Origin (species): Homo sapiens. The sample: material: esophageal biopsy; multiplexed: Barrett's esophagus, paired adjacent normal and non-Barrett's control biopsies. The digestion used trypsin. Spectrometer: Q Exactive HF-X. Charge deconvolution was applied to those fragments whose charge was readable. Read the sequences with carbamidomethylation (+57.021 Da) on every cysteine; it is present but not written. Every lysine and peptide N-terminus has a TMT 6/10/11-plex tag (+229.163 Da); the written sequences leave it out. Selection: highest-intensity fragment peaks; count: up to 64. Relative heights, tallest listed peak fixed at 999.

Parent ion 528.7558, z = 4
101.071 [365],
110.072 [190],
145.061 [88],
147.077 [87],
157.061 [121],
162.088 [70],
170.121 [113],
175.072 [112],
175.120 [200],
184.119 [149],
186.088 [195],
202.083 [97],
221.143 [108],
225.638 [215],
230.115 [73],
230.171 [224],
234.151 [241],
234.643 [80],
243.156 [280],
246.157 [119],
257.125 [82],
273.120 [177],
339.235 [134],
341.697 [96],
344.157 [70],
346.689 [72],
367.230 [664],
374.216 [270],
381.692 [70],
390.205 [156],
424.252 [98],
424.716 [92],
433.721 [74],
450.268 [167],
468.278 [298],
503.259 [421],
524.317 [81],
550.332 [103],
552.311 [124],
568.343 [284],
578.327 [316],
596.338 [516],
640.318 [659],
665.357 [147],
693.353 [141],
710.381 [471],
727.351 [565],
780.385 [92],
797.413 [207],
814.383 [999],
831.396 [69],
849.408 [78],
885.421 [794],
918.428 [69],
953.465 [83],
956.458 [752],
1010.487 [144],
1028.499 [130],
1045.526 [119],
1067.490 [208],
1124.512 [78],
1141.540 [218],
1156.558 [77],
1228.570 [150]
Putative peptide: HTQNSSSGQAASSHEQAR
P(correct): 99%
PTMs: only the fixed ones
Molecular formula: C80[13C]4H135N30[15N]O33
Calculated monoisotopic mass: 2110.9943 Da
Precursor error: -0.1 ppm
Matched intensity: 86%
Cleavages seen: 17 of 17
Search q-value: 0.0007
Source protein: Filaggrin (FLG, P20930)
Position in protein: 684-701
Protein's organism: Homo sapiens
Residues the ladder does not order: none
Peak identities:
101.071 [365] imm. Q,
110.072 [190] imm. H,
145.061 [88] int(SG),
147.077 [87] int(SS-CO),
157.061 [121] int(SS-H2O),
162.088 [70] unassigned,
170.121 [113] unassigned,
175.072 [112] int(SS),
175.120 [200] y1,
184.119 [149] b1 2+,
186.088 [195] int(GQ),
202.083 [97] int(NS),
221.143 [108] unassigned,
225.638 [215] b2-H2O 2+,
230.115 [73] int(TQ),
230.171 [224] tag ion,
234.151 [241] unassigned,
234.643 [80] b2 2+,
243.156 [280] unassigned,
246.157 [119] y2,
257.125 [82] int(GQA),
273.120 [177] int(SGQ),
339.235 [134] a1,
341.697 [96] unassigned,
344.157 [70] int(TQN),
346.689 [72] b4-H2O 2+,
367.230 [664] b1,
374.216 [270] y3,
381.692 [70] unassigned,
390.205 [156] b5-H2O 2+,
424.252 [98] unassigned,
424.716 [92] unassigned,
433.721 [74] b6-H2O 2+,
450.268 [167] b2-H2O,
468.278 [298] b2,
503.259 [421] y4,
524.317 [81] unassigned,
550.332 [103] unassigned,
552.311 [124] unassigned,
568.343 [284] a3,
578.327 [316] b3-H2O,
596.338 [516] b3,
640.318 [659] y5,
665.357 [147] unassigned,
693.353 [141] b4-NH3,
710.381 [471] b4,
727.351 [565] y6,
780.385 [92] b5-NH3,
797.413 [207] b5,
814.383 [999] y7,
831.396 [69] unassigned,
849.408 [78] unassigned,
885.421 [794] y8,
918.428 [69] unassigned,
953.465 [83] b7-H2O,
956.458 [752] y9,
1010.487 [144] b8-H2O,
1028.499 [130] b8,
1045.526 [119] unassigned,
1067.490 [208] y10-NH3,
1124.512 [78] y11-NH3,
1141.540 [218] y11,
1156.558 [77] b9,
1228.570 [150] y12